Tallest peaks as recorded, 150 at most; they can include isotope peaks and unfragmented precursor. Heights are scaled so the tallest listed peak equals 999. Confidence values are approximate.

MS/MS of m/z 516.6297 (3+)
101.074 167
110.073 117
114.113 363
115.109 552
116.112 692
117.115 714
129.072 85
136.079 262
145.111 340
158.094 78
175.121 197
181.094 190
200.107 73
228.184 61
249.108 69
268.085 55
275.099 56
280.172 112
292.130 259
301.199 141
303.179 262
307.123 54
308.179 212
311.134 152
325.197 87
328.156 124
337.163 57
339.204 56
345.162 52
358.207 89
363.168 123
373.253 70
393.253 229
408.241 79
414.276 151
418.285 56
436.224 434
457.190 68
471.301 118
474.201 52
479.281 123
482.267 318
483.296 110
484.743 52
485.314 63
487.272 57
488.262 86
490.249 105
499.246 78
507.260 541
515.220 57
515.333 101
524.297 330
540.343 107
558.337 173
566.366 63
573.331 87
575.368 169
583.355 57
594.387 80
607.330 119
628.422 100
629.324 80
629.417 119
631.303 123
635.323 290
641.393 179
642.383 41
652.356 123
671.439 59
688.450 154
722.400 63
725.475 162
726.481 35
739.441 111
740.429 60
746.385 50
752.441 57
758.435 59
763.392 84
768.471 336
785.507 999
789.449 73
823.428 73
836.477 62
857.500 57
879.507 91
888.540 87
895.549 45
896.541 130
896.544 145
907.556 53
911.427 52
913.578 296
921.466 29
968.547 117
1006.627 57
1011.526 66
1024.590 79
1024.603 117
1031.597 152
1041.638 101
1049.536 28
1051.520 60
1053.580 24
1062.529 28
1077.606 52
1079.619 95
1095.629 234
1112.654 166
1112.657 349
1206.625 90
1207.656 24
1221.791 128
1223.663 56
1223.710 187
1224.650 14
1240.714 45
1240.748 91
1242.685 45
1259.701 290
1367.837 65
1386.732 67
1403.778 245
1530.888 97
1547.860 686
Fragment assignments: y1 +R = 175.121 | y3 +GA = 303.179 | y4 +K(itraq4) = 575.368 | y5 +L = 688.450 | y6 +P = 785.507 | y6^2 = 393.253 | y7 +Q = 913.578 | y8 +Q = 1041.638 | y9 +A = 1112.657 | y10 +Q = 1240.748 | b2 +(itraq4)-YQ = 436.224 | b3 +A = 507.260 | b4 +Q = 635.323 | b5 +Q = 763.392 | y1-NH3 = 158.094 | y4-NH3 = 558.337 | y5-NH3 = 671.439 | y6-NH3 = 768.471 | y7-NH3 = 896.544 | y8-NH3 = 1024.603 | y9-NH3 = 1095.629 | y10-NH3 = 1223.710 | b3-NH3 = 490.249 | a1 = 280.172 | a2 = 408.241 | a3 = 479.281 | a4 = 607.330 | Imm-Y = 136.079 | reporter = 114.113 | reporter = 115.109 | reporter = 116.112 | reporter = 117.115
Sequences that fit:
* (itraq4)-YQAQQPLK(itraq4)GAR, probability 0.99
Formula: C63[13C]6H114N20[15N]2O18
Mass error: -9.7 ppm
Share of listed intensity explained: 47%
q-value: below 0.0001
Protein: Adenosylhomocysteinase (ahcY, A0A2W1K676)
Taxon: Acidithiobacillus ferrooxidans
Observed mass: 1546.867 Da
Residues the ladder does not order: G9-A10

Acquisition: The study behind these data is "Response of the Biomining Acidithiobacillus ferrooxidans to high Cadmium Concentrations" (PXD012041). The sample originates from Acidithiobacillus ferrooxidans ATCC 53993. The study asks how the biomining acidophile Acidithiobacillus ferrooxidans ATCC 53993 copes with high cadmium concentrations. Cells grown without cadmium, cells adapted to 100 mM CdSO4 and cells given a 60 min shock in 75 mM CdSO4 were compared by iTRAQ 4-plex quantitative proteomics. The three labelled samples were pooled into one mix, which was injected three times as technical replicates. Recorded for this sample: strain: ATCC 53993; material: cells; itraq mix: control (114), adapted to 100 mM CdSO4 (115), 60 min shock in 75 mM CdSO4 (116). Protease: trypsin. Run on TripleTOF 5600.